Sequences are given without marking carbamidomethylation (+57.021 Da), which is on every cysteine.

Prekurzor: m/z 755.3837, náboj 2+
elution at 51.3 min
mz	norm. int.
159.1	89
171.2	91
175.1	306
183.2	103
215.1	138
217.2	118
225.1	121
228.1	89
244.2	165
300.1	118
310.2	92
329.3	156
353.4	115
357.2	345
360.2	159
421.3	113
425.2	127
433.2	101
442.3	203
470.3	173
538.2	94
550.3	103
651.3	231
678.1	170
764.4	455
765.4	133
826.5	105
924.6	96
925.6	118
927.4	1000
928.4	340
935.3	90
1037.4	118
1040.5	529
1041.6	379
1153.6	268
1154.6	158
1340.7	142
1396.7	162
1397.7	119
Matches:
- IGGELLYLTEMDR [99%]
Chemical formula: C66H108N16O22S
Explained intensity: 69%
Measured neutral mass: 1508.753 Da
Order taken from the database: M11-D12
Matched peaks:
171.2,b2
175.1,y1
228.1,b3
329.3,a4
357.2,b4
421.3,y3
442.3,a5
470.3,b5
550.3,y4
651.3,y5
764.4,y6
765.4,y6 13C
927.4,y7
928.4,y7 13C
1040.5,y8
1041.6,y8 13C
1153.6,y9
1154.6,y9 13C
1396.7,y12
1397.7,y12 13C

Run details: Sample: Arabidopsis thaliana. The study asks how CLE45 peptide signalling through the receptor kinase BAM3 regulates its downstream effector MAKR5 in Arabidopsis vascular development. MAKR5-GFP was immunoprecipitated from wild-type or bam3-2 backgrounds after mock or CLE45 treatment in three experiments (roots, seedlings, VISUAL-assay cotyledons). Interactors and MAKR5 phosphorylation were analysed by LC-MS/MS. Cleavage enzyme: trypsin. Source instrument: Orbitrap Fusion. MS2 resolution: low (0.5 m/z tolerance).